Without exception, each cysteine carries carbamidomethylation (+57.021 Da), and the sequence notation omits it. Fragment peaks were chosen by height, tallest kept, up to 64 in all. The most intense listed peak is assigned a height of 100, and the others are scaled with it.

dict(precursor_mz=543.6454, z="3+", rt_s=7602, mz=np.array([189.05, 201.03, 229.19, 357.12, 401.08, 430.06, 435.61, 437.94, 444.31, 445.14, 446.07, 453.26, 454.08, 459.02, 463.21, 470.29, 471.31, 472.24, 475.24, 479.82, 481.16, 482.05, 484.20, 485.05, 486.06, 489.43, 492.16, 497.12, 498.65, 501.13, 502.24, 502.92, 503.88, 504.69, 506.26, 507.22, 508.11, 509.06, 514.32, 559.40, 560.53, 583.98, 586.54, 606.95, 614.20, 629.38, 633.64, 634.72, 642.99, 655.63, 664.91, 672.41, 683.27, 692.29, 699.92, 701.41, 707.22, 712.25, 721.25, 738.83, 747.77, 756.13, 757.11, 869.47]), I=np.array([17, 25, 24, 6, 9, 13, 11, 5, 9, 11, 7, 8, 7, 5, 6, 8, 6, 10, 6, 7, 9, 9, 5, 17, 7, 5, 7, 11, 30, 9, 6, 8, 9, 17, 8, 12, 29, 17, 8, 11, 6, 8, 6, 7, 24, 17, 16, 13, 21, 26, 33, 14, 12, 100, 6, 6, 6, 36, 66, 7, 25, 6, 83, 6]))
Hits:
  DIDTLAINTIRTLAV, 99%
Modified residues: none
Monoisotopic mass: 1627.9145 Da
Intensity explained: 21%
Bond coverage: 8 of 14
Protein match: Probable transketolase (SPBC2G5.05, Q9URM2)
Location: 8-22
Species: Schizosaccharomyces pombe
Neutral mass: 1627.914 Da
What each peak is: 189.05: y2; 229.19: b2; 444.31: y8++; 445.14: b4; 470.29: b9-H2O++; 501.13: y9++; 559.40: y5; 614.20: b11++; 629.38: b6; 672.41: y6; 721.25: b13++

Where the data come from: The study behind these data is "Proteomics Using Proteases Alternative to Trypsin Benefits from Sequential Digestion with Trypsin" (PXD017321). Material from Schizosaccharomyces pombe OY26 was analysed. Experimental condition: strain: oy26; material: whole cell lysate; extract: in-gel digest with AspN. Cleavage enzyme: Asp-N. Precursors were fragmented using CID; instrument: LTQ Orbitrap Elite. Fragment tolerance: 0.5 m/z.